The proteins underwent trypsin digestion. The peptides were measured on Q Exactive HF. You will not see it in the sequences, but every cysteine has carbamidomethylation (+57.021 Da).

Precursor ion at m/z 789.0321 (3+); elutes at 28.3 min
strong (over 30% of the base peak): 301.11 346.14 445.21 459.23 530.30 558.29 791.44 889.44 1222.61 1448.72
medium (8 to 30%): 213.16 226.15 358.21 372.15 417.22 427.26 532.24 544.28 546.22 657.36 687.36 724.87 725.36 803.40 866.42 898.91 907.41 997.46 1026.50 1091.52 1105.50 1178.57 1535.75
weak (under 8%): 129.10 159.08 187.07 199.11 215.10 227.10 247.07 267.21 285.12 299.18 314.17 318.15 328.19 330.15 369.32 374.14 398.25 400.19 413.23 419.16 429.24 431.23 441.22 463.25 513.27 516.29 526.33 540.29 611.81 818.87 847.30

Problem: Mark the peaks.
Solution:
889.44,y8
1448.72,y13
558.29,y5
1222.61,y11
301.11,b3
1535.75,y14
358.21,y3
997.46,y18++
1026.50,y9
532.24,PSFEA internal
226.15,PK internal
372.15,b4
546.22,PTMES internal
724.87,y13++
611.81,y11++
187.07,b2
540.29,y5-H2O
429.24,y4
199.11,PT internal
159.08,a2
227.10,PE internal
330.15,PTM internal

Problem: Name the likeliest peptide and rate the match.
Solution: DANAPTMESPEPVHPSFEAPKN
Probability: 99%

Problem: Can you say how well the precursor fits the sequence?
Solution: Against the calculated m/z of 789.0304, the error is +2.2 ppm.

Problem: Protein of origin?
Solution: Low-CO2 inducible protein LCIB (LciB, Q75NZ2), residues 427 to 448 (not unique: other genes encoding it, 1).

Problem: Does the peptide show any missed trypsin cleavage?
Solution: missed=1; after K21.

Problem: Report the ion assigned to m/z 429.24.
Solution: That's y4 at m/z 429.24, in other words the last 4 residues (APKN), charge 1+.